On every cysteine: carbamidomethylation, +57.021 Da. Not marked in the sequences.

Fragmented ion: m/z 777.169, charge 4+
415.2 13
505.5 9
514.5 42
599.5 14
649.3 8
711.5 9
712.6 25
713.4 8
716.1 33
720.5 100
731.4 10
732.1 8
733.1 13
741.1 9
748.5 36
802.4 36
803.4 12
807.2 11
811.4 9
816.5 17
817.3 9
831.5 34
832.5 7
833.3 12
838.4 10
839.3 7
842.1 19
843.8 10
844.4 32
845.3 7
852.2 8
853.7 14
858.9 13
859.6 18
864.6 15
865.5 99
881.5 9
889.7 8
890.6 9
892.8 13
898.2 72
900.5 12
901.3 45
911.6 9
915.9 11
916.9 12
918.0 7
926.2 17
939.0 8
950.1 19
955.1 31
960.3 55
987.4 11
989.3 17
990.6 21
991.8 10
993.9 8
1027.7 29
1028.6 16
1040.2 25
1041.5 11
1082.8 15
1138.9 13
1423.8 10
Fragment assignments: y6 (731.4), y7 (802.4), y9 (1027.7), y11 2+ (599.5), y13 2+ (712.6), y15 2+ (816.5), y16 2+ (852.2), y18 2+ (989.3), y20 2+ (1138.9), y22 3+ (831.5), y24 3+ (898.2), y25 3+ (960.3), b3 (415.2), b14 2+ (842.1), b15 2+ (890.6), b16 2+ (955.1), b17 2+ (990.6), b18 2+ (1040.2), b24 3+ (915.9), b26 3+ (987.4), b15-H2O 2+ (881.5), b4 or y9 2+ (514.5), y13 or b25 2+ (1423.8), y7 13C (803.4), y9 13C (1028.6)
Call: DIWVTSKLWCNAHAPEAVPKALEKTLK
Certainty: 99%
Modifications: only the fixed ones
Calculated monoisotopic mass: 3104.6481 Da
Share of listed intensity explained: 44%
Backbone bonds with an ion: 16 of 26
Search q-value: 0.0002
Taxon: Schizosaccharomyces pombe
Neutral mass: 3104.647 Da
Residues the ladder does not order: D1-I2, V4-T5, S6-K7, L8-W9, C10-N11, H13-A14, P19-K20, L22-K24, T25-L26

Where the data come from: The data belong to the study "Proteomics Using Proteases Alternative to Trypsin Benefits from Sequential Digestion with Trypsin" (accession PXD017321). This one is from Schizosaccharomyces pombe OY26. The sample: strain: oy26; material: whole cell lysate; extract: in-gel digest with AspN. The proteins underwent Asp-N digestion. How were the spectra acquired? On LTQ Orbitrap Elite, using CID. Fragment masses are of low resolution, good to about 0.5 m/z.